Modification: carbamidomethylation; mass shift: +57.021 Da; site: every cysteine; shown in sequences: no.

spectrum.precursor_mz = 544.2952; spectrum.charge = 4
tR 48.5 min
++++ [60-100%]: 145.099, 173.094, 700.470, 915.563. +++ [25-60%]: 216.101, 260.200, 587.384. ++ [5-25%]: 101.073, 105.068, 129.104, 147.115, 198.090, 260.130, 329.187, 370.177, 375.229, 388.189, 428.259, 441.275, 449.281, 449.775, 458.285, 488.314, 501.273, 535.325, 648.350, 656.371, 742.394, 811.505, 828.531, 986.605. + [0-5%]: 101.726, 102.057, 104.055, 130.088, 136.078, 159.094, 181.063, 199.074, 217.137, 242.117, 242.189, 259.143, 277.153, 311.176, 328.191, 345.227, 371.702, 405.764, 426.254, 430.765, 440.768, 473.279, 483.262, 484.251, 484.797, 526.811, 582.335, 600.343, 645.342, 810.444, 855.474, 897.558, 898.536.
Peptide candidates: {"LDKGAYIEWDKLPGGGEGIR": "tentative, 60%"}
Labelled peaks:
- y3, 345.227
- y7, 645.342
- y8, 742.394
- y8++, 371.702
- y9, 855.474
- b6, 648.350
- immonium E, 102.057
- immonium Y, 136.078
- immonium W, 159.094
Probable second peptide in the scan: TASQIVLDLK (2+, m/z 544.33): y1 147.115, b2 173.094, y2 260.200, y3 375.229, b4 388.189, y4 488.314, b5 501.273, y5 587.384, b6 600.343, y6 700.470, y7 828.531, y8 915.563, y9 986.605

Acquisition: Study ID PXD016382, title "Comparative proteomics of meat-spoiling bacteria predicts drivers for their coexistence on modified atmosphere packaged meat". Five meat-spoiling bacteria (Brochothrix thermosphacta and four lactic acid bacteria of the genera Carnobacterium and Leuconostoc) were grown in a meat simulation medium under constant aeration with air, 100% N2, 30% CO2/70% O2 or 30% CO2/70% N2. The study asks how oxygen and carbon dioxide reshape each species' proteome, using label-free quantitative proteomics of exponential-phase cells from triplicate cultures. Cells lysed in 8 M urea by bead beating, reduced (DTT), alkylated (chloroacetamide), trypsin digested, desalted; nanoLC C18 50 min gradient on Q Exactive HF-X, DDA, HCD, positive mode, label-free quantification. Conditions of this sample: material: bacterial cells; medium: meat simulation medium; time: exponential growth phase. The peptides result from digestion with trypsin. The mass spectrometer used was Q Exactive HF-X, with HCD as the fragmentation method.